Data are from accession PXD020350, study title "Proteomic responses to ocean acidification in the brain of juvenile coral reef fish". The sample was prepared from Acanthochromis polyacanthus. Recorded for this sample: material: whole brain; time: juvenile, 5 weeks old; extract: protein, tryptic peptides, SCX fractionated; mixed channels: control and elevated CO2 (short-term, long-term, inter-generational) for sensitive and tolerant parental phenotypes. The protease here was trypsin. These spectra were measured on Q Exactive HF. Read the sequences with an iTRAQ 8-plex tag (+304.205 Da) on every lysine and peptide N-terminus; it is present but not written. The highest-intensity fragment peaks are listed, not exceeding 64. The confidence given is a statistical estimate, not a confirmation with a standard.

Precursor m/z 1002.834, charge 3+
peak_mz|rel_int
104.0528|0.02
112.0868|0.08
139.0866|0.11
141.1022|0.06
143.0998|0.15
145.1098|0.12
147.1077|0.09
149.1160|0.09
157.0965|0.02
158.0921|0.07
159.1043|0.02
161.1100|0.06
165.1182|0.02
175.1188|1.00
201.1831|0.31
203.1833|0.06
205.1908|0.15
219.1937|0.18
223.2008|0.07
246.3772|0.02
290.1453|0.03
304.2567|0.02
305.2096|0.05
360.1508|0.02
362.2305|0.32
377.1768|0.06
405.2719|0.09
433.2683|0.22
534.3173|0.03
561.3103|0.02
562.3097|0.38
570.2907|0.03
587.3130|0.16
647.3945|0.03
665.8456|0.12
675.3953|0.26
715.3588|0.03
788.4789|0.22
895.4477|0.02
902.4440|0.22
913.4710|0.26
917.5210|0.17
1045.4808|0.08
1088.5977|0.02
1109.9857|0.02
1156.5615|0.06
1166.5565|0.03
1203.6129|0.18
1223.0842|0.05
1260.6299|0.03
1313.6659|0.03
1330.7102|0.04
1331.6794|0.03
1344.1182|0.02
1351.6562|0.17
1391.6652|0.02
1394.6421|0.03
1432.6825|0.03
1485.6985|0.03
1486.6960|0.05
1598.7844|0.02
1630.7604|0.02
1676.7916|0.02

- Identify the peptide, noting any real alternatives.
  GAELLEGNDGMLGDNFRPTQPLSDR (confidence 99%)

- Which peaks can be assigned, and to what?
  M immonium (104.0528), R-NH3 immonium (112.0868), y1-NH3 (158.0921), y1 (175.1188), y2 (290.1453), cleaved tag (305.2096), y3-NH3 (360.1508), b1 (362.2305), y3 (377.1768), a2 (405.2719), b2 (433.2683), a3 (534.3173), b3 (562.3097), y5-NH3 (570.2907), y5 (587.3130), y11++ (665.8456), b4 (675.3953), b5 (788.4789), y8-H2O (895.4477), y16++ (902.4440), y8 (913.4710), b6 (917.5210), y19++ (1045.4808), b8 (1088.5977), y21++ (1166.5565), b9 (1203.6129), y22++ (1223.0842), b10 (1260.6299), y11-NH3 (1313.6659), b11 (1391.6652), y13-NH3 (1485.6985), y13-NH3 13C (1486.6960), y14-NH3 (1598.7844), b14 (1676.7916)

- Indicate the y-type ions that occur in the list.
  y1, y2, y3, y5, y8, y11, y16, y19, y21 and y22.